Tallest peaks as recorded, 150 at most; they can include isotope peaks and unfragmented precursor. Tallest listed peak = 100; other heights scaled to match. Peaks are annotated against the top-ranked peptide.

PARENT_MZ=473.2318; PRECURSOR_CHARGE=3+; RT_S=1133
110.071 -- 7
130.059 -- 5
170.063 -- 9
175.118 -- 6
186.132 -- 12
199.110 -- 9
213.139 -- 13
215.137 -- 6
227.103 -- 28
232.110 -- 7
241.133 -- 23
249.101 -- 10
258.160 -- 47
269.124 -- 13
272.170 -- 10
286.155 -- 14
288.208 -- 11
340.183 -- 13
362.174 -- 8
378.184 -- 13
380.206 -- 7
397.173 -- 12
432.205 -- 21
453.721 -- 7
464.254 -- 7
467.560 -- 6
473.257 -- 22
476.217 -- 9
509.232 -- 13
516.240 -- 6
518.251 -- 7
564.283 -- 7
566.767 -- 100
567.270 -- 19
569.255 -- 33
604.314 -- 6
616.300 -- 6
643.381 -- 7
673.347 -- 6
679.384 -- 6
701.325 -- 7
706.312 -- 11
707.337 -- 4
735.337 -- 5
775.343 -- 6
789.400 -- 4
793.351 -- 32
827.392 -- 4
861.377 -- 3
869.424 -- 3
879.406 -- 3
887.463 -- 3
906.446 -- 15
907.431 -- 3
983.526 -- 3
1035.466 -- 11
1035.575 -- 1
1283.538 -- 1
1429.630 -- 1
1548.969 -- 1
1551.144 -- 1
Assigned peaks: imm(H) 110.071, y_1 175.118, internal PE 227.103, a_2 258.160, y_2 272.170, b_2 286.155, internal PEI 340.183, y_9+++ 378.184, y_6++ 397.173, y_3 432.205, y_7++ 453.721, precursor-NH3+++ 467.560, y_8-H2O++ 509.232, y_8++ 518.251, y_9++ 566.767, y_9++ iso1 567.270, y_4 569.255, y_10++ 616.300, y_5 706.312, y_6-H2O 775.343, y_6 793.351, y_7 906.446, y_8 1035.466
Rank 1: WVPEISHHC(+57.02)PR (99%)
Modifications: carbamidomethylation on C9
Formula: C63H92N20O16S
Precursor error: +1.0 ppm
Explained intensity: 63%
Backbone bonds with an ion: 10 of 10
Measured neutral mass: 1416.674 Da
Residues the ladder does not order: none

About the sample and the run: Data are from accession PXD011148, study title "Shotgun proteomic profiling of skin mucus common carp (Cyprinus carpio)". Sample from Cyprinus carpio. Conditions of this sample: material: skin mucus; treatment: Ichthyophthirius multifiliis exposure by cohabitation; time: 1 day post-exposure; group: exposed 1 day. enzyme=trypsin. For these measurements the instrument was TripleTOF 5600.